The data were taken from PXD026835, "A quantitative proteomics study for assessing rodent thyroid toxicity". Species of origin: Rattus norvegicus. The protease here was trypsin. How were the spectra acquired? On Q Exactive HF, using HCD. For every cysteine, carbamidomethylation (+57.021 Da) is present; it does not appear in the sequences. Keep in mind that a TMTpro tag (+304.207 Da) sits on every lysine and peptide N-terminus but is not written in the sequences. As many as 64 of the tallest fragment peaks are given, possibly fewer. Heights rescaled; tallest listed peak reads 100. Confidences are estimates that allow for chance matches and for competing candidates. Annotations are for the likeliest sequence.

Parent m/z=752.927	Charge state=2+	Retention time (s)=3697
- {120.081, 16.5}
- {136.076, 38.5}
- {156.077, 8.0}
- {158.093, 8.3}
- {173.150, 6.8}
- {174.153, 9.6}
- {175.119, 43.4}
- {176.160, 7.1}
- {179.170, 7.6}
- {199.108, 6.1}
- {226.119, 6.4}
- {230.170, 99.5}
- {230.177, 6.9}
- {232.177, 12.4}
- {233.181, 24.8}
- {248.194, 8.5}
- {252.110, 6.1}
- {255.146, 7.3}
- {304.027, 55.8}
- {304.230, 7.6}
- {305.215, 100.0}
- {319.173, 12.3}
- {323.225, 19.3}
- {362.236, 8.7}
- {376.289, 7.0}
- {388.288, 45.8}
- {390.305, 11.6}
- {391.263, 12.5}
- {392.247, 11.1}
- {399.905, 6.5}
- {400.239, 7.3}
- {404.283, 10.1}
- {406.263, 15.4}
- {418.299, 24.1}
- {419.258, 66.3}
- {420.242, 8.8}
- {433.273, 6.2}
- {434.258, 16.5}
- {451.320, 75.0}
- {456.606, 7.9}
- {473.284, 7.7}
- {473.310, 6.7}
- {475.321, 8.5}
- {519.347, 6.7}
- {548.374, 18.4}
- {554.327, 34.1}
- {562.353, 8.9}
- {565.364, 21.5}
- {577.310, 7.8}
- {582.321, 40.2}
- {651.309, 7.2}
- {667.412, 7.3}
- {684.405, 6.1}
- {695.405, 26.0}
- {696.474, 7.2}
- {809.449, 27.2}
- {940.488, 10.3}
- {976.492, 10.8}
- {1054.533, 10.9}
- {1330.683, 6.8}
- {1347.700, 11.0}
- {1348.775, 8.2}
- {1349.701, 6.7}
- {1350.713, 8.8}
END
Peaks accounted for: {"tag ion": 305.215, "y1": 451.320, "b1": 419.258, "b2": 582.321, "immonium Y": 136.076, "a2": 554.327, "b4": 809.449, "b3": 695.405, "y2": 565.364, "a1": 391.263, "b6": 1054.533, "b5": 940.488, "a3": 667.412}
Possible peptides:
* NYLNMNK, 0.99
Mods: only the fixed ones
Monoisotopic mass: 1503.8365 Da
Share of listed intensity explained: 40%
Backbone bonds with an ion: 6 of 6
Taxon: Rattus norvegicus
Residues the ladder does not order: none